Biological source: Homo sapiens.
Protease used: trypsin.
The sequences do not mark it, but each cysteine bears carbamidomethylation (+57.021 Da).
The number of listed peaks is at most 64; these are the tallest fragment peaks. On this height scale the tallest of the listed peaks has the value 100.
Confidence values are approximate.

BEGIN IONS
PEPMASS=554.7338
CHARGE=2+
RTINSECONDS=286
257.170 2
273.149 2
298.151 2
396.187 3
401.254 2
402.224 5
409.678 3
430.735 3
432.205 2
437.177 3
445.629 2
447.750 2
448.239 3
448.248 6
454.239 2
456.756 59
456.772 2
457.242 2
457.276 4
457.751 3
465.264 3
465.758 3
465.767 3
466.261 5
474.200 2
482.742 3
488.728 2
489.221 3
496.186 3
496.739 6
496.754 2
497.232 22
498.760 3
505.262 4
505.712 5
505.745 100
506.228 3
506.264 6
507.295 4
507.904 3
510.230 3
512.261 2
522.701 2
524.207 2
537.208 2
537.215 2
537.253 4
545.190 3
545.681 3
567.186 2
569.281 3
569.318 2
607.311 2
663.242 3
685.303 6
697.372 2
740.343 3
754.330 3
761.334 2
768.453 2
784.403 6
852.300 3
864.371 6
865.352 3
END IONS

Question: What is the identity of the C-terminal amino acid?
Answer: Lysine, K.

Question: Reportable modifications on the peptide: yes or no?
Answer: Yep: phosphorylation on S3 and phosphorylation on S7.

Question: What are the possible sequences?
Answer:
1. KQS[Phospho]WKGS[Phospho]K 99%

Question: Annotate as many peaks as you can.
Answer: {"prec-H3PO4++": 505.745, "b7-H3PO4+": 864.371, "y5+": 685.303, "y6-H3PO4+": 754.330, "y6+": 852.300, "y4-H3PO4+": 401.254, "b4-H3PO4+": 512.261, "b6-H3PO4+": 697.372}

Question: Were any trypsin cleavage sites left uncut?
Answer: 2: after K1 and K5.

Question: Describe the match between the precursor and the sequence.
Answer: That is an error of +1.4 ppm, since the calculated m/z is 554.7330.